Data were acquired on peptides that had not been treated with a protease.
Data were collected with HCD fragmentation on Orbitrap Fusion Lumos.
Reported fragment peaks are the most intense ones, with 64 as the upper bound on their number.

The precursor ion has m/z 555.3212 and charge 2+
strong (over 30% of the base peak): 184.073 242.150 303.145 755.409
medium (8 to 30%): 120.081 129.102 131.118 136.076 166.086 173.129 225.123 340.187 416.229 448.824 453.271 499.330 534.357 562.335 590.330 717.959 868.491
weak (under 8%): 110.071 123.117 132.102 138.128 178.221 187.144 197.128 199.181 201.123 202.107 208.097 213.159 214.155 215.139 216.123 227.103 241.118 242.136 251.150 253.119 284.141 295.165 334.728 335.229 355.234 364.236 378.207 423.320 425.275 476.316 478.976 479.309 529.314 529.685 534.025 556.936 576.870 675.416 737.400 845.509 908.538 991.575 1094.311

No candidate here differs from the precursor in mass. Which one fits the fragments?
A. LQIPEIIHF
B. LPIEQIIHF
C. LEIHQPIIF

(A)

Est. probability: 0.99
Peak labels: [(166.09, "y1"), (303.15, "y2"), (416.23, "y3"), (529.31, "y4"), (755.41, "y6"), (378.21, "y6^2"), (868.49, "y7"), (242.15, "b2"), (355.23, "b3"), (737.40, "y6-H2O"), (225.12, "b2-NH3"), (214.16, "a2"), (227.10, "internal-PE"), (251.15, "internal-IH"), (340.19, "internal-IPE"), (364.24, "internal-IIH"), (453.27, "internal-IPEI"), (590.33, "internal-PEIIH"), (110.07, "H immonium"), (120.08, "F immonium")]